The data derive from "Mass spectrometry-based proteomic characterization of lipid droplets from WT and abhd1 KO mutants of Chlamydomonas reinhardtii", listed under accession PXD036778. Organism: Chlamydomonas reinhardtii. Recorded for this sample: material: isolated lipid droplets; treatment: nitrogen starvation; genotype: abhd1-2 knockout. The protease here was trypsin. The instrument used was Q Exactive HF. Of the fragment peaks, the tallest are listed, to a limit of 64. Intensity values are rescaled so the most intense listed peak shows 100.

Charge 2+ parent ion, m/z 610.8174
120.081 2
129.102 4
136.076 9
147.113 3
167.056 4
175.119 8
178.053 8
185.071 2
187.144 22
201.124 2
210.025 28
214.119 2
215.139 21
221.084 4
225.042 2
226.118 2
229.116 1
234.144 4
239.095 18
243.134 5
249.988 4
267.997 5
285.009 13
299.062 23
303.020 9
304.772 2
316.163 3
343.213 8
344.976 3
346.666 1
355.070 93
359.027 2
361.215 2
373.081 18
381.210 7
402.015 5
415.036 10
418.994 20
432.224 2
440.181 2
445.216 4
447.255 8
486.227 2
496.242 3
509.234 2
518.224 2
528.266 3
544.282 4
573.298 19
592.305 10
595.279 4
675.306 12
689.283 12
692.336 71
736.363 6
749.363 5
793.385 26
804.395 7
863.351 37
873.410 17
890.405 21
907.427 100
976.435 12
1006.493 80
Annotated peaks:
- 175.119: y1
- 432.224: y3
- 595.279: y4
- 692.336: y5
- 793.385: y6
- 907.427: y7
- 1006.493: y8
- 215.139: b2
- 675.306: y5-NH3
- 890.405: y7-NH3
- 445.216: y7-H2O^2+
- 187.144: a2
- 214.119: internal VN
- 518.224: internal PYQE
- 136.076: imm Y
ID: TLVNTPYQER [secure]
Molecular formula: C53H85N15O18 | Calculated monoisotopic mass: 1219.6197 Da | Mass error: +0.4 ppm | Intensity explained: 45% | Backbone bonds with an ion: 7 of 9 | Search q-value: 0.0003 | Protein: Uncharacterized protein (CHLRE_17g702250v5, A0A2K3CP03) | Protein's organism: Chlamydomonas reinhardtii | Order not fixed by the main ion series: T1-L2, Q8-E9